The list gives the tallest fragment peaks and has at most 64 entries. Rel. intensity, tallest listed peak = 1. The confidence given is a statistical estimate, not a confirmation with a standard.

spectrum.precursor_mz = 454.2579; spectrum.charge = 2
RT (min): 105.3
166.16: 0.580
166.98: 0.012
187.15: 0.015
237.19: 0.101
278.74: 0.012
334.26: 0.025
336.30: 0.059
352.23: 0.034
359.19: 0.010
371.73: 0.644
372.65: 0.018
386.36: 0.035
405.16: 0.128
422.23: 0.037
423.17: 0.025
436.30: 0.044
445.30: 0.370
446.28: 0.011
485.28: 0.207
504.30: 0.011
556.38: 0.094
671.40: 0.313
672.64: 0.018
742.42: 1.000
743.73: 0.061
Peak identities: 166.16 (y1), 237.19 (y2), 334.26 (y3-H2O), 352.23 (y3), 386.36 (b2), 405.16 (y4-H2O), 445.30 (p-H2O^2+), 485.28 (b3), 556.38 (b4), 671.40 (b5), 742.42 (b6)
Candidates, best first: {"(+229.16)-GVVADAF": "99%"}
Modifications: a TMT 6/10/11-plex tag on the N-terminus
Monoisotopic mass: 906.5014 Da
Matched intensity: 75%
Cleavages seen: 5 of 6
Precursor neutral mass: 906.501 Da
Specificity: one end was not made by the enzyme

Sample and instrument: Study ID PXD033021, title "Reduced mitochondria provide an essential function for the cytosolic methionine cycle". This sample is of Paratrimastix pyriformis origin. The sample: material: cells; tmt channels: differential centrifugation subcellular fractions (LOPIT). For digestion, trypsin was used. For these measurements the instrument was Orbitrap Fusion and fragmentation was done by CID. Fragments were measured at unit resolution, so match them within 0.5 m/z.